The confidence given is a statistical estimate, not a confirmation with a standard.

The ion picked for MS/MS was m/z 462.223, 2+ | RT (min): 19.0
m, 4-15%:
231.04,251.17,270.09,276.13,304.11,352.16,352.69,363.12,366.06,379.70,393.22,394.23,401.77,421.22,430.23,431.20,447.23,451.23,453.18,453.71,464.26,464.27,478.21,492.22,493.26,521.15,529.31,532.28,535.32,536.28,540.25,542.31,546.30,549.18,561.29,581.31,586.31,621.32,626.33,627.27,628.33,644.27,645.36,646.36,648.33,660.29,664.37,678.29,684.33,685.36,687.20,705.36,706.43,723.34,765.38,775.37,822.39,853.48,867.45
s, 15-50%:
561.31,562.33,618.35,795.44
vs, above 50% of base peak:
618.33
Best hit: TGM[Oxidation]GPAFAR, probability 0.99
PTMs: oxidation on M3
Elemental formula: C39H62N12O12S
Bond coverage: 7 of 8
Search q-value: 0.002
Source protein: Carbamoyl phosphate synthase large chain (carB, Q9A4D6)
Organism: Caulobacter vibrioides
Neutral mass: 922.431 Da
Order not fixed by the main ion series: A8-R9
Ion assignments: y3 at 393.22 | y4-NH3 at 447.23 | p-NH3++ at 453.71 | y4 at 464.26 | y5 at 561.31 | y6 at 618.33 | b7-H2O at 660.29 | b7 at 678.29 | y7 at 765.38 | y8 at 822.39

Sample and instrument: In terms of species, the sample is from Caulobacter vibrioides NA1000. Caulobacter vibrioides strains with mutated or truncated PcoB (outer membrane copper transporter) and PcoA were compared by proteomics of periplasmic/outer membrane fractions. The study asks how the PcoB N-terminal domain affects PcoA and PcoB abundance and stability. Sample conditions: strain: NA1000; medium: PYE. Digestion of the proteins employed trypsin. Source instrument: timsTOF Pro.